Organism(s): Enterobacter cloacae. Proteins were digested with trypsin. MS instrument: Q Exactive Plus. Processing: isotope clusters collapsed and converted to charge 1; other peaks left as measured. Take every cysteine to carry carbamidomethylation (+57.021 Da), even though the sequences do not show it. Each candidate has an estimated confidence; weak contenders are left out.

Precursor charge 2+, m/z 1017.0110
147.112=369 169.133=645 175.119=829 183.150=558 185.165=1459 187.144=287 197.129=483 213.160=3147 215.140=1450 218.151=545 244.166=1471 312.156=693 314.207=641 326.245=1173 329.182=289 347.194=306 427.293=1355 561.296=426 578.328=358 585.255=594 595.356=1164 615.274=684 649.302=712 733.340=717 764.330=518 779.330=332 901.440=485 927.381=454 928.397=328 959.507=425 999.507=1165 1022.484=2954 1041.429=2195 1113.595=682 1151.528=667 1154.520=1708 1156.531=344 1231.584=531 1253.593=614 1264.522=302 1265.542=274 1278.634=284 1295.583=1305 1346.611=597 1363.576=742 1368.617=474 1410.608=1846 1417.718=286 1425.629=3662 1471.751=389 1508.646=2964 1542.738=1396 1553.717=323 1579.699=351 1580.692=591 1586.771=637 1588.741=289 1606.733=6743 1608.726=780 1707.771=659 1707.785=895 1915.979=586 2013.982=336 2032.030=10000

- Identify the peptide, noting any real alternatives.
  {"LVITPVDGSEPYEEM(ox)IPK": "confident"}

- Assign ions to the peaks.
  [(147.11, "y1"), (244.17, "y2"), (1022.48, "y8"), (1151.53, "y9"), (1295.58, "y11"), (1410.61, "y12"), (1606.73, "y14"), (1707.77, "y15"), (213.16, "b2"), (326.25, "b3"), (427.29, "b4"), (1231.58, "y11-CH4SO"), (1346.61, "y12-CH4SO"), (1542.74, "y14-CH4SO"), (185.17, "a2"), (312.16, "PVD internal"), (314.21, "VIT internal"), (585.26, "PVDGSE internal"), (779.33, "PYEEM(ox)I internal")]

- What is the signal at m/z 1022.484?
  m/z 1022.484 represents y8, namely the last 8 residues (PYEEMIPK), charge 1+.

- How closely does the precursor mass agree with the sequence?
  Theory gives m/z 1017.0110; the error is then 0.0 ppm.

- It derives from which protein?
  DNA-directed RNA polymerase subunit beta' (rpoC, A0A7H8UAG5), residues 1175 to 1192.